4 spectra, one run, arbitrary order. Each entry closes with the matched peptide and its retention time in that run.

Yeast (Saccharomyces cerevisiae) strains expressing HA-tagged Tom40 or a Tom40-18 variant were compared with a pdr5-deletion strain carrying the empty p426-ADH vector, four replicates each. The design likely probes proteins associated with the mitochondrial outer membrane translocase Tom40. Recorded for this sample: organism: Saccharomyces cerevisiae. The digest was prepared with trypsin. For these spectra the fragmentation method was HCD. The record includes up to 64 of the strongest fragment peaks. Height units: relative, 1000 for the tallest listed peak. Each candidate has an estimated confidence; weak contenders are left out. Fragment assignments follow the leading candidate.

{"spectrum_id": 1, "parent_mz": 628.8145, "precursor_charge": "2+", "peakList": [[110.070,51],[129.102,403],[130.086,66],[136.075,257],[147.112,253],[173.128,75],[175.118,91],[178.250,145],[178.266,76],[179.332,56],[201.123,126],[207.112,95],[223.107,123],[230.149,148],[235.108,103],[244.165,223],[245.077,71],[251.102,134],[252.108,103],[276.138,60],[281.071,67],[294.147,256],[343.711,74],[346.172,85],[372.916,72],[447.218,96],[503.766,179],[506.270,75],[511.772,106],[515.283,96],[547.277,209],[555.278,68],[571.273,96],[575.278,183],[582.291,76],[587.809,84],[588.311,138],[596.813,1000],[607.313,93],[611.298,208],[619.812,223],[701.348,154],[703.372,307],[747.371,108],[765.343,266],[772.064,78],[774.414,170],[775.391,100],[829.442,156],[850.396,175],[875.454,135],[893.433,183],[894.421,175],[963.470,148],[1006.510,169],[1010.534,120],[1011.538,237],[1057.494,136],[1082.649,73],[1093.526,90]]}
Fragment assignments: 147.11 [y(1)], 294.15 [y(2)], 765.34 [y(6)], 893.43 [y(7)], 447.22 [y(7)++], 1006.51 [y(8)], 503.77 [y(8)++], 547.28 [y(9)++], 251.10 [b(2)], 607.31 [b(5)], 850.40 [b(7)], 963.47 [b(8)], 129.10 [y(1)-H2O], 130.09 [y(1)-NH3], 230.15 [y(2)-CH4SO], 276.14 [y(2)-H2O], 701.35 [y(6)-CH4SO], 829.44 [y(7)-CH4SO], 515.28 [y(9)-CH4SO++], 346.17 [b(3)-H2O], 223.11 [a(2)], 596.81 [prec-CH4SO++], 619.81 [prec-H2O++], 136.08 [imm(Y)]
Top candidate: YSLKDNEIM[Oxidation]K - near certain
RT: 58.5 min

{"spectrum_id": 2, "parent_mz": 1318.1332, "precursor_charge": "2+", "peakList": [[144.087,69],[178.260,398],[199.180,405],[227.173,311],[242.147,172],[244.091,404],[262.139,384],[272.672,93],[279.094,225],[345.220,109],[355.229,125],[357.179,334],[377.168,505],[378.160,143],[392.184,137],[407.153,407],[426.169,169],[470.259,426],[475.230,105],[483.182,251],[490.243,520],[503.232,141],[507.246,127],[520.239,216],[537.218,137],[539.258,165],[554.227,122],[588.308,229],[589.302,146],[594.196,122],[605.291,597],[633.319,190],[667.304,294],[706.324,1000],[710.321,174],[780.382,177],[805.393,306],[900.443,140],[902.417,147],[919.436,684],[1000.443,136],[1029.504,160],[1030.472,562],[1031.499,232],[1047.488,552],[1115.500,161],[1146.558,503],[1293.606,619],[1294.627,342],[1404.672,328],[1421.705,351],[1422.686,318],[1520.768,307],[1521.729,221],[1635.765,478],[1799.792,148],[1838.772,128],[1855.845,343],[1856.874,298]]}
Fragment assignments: 262.14 [y(2)], 377.17 [y(3)], 490.24 [y(4)], 706.32 [y(6)], 805.39 [y(7)], 919.44 [y(8)], 1047.49 [y(9)], 1146.56 [y(10)], 1421.71 [y(12)], 1520.77 [y(13)], 1635.77 [y(14)], 1855.85 [y(16)], 227.17 [b(2)], 355.23 [b(3)], 470.26 [b(4)], 633.32 [b(5)], 780.38 [b(6)], 1115.50 [b(9)], 902.42 [y(8)-NH3], 1029.50 [y(9)-H2O], 1030.47 [y(9)-NH3], 1404.67 [y(12)-NH3], 199.18 [a(2)], 242.15 [int IQ], 244.09 [int QD], 279.09 [int DY], 407.15 [int QDY], 483.18 [int DYFG], 520.24 [int IQDY]
Top candidate: IIQDYFGYDVQFVQNVTDIDDK - near certain
RT: 107.8 min

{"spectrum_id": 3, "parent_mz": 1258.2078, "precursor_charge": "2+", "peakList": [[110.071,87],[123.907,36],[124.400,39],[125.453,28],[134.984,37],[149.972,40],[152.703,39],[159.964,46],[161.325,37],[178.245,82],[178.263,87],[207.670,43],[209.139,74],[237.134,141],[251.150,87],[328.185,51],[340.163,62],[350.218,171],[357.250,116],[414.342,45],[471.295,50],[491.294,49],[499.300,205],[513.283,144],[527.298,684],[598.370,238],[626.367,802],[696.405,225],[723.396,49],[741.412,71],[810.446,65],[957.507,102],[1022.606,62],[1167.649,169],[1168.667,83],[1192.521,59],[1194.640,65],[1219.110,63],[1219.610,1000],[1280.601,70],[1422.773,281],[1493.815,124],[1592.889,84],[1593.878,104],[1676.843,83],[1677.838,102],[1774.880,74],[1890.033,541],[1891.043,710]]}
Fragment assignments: 357.25 [y(3)], 471.30 [y(4)], 696.41 [y(6)], 810.45 [y(7)], 957.51 [y(8)], 1167.65 [y(10)], 1422.77 [y(13)], 1493.82 [y(14)], 1592.89 [y(15)], 1890.03 [y(18)], 527.30 [b(4)], 626.37 [b(5)], 1022.61 [b(9)], 499.30 [a(4)], 598.37 [a(5)], 209.14 [int HV-CO], 237.13 [int HV], 251.15 [int IH], 340.16 [int NPQ], 350.22 [int IHV], 110.07 [imm(H)], 1891.04 [y(18) iso1]
Top candidate: YIIHVPTVVAPSAPIFNPQNPLK - near certain
RT: 100.9 min

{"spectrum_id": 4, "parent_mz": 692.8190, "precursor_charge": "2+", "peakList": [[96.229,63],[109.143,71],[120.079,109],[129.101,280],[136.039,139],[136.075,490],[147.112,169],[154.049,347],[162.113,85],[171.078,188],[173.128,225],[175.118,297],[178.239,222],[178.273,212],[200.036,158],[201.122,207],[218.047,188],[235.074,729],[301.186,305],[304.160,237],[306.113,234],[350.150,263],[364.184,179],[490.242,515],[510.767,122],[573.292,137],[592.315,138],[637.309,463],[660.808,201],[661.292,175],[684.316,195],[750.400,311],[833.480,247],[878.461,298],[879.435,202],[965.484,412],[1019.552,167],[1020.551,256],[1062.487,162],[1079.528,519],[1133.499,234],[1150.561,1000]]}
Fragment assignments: 175.12 [y(1)], 304.16 [y(2)], 490.24 [y(3)], 637.31 [y(4)], 750.40 [y(5)], 878.46 [y(6)], 965.48 [y(7)], 1079.53 [y(8)], 1150.56 [y(9)], 235.07 [b(2)], 306.11 [b(3)], 1062.49 [y(8)-NH3], 171.08 [b(2)-CH4SO], 684.32 [prec-NH3++], 120.08 [imm(F)]
Top candidate: SM[Oxidation]ANSQLFWER - near certain
RT: 84.8 min